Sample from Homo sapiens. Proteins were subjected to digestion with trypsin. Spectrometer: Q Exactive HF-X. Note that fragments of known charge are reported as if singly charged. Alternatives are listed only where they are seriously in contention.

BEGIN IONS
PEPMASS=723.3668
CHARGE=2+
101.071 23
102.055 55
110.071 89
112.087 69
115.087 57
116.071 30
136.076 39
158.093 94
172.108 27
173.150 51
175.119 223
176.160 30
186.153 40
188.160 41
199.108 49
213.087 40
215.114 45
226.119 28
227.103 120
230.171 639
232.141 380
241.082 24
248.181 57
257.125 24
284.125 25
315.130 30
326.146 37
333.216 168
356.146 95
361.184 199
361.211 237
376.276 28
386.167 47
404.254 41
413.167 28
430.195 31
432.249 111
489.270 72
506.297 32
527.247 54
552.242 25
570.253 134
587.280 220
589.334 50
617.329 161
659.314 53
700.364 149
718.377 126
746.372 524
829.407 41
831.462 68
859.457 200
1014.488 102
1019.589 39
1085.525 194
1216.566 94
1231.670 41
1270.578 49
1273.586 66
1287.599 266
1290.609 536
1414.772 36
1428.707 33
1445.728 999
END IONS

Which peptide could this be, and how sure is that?
[+229.1629]-MAGQEIPEEGR, 0.99

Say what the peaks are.
175.119: y1; 232.141: y2; 361.184: y3; 587.280: y5; 700.364: y6; 829.407: y7; 1014.488: y9; 1085.525: y10; 361.211: b1; 432.249: b2; 489.270: b3; 617.329: b4; 746.372: b5; 859.457: b6; 158.093: y1-NH3; 215.114: y2-NH3; 570.253: y5-NH3; 333.216: a1; 404.254: a2; 589.334: a4; 718.377: a5; 831.462: a6; 1445.728: p; 199.108: internal PE-CO; 227.103: internal PE; 257.125: internal AGQ; 315.130: internal GQE; 356.146: internal PEE; 386.167: internal AGQE; 413.167: internal PEEG; 101.071: Imm-Q; 102.055: Imm-E; 112.087: Imm-R-NH3; 230.171: intact tag

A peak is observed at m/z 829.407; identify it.
Peak at m/z 829.407, assigned y7: the last 7 residues (EIPEEGR), charge 1+.